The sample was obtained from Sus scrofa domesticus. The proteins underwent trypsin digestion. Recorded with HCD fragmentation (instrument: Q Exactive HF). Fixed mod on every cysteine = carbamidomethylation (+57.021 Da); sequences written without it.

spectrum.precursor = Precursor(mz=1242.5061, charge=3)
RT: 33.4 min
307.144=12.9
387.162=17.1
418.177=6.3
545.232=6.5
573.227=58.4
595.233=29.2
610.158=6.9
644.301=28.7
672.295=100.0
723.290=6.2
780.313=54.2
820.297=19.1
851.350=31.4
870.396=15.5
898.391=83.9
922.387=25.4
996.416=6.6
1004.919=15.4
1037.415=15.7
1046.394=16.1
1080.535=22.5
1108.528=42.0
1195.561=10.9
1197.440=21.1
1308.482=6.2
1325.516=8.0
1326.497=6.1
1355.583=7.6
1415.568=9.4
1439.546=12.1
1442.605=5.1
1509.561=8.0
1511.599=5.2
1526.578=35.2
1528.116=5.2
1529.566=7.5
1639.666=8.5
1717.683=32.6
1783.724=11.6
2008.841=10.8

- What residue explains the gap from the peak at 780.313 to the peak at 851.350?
  Peak-to-peak difference 71.037; matches alanine (A), residue mass 71.037.

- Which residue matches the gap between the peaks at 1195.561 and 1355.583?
  Gap: 160.022 | Match: cysteine (C) with carbamidomethylation | Residue mass: 160.031

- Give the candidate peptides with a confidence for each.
  RDDGQ[+0.9840]VPEPISCSCDPQGSISNQCDAAGQCQCK
Chance of being right: 95%

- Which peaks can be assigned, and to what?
  307.144,y2+
387.162,b3+
418.177,y3-NH3+
545.232,a5+
573.227,b5+
595.233,y4+
644.301,a6+
672.295,b6+
723.290,y5+
780.313,y6+
851.350,y7+
870.396,a8+
898.391,b8+
922.387,y8+
1004.919,y18++
1037.415,y9+
1080.535,a10+
1108.528,b10+
1195.561,b11+
1197.440,y10+
1308.482,y11-NH3+
1325.516,y11+
1355.583,b12+
1439.546,y12+
1509.561,y13-NH3+
1526.578,y13+
1639.666,y14+
1717.683,b15+
1783.724,y16+
2008.841,y18+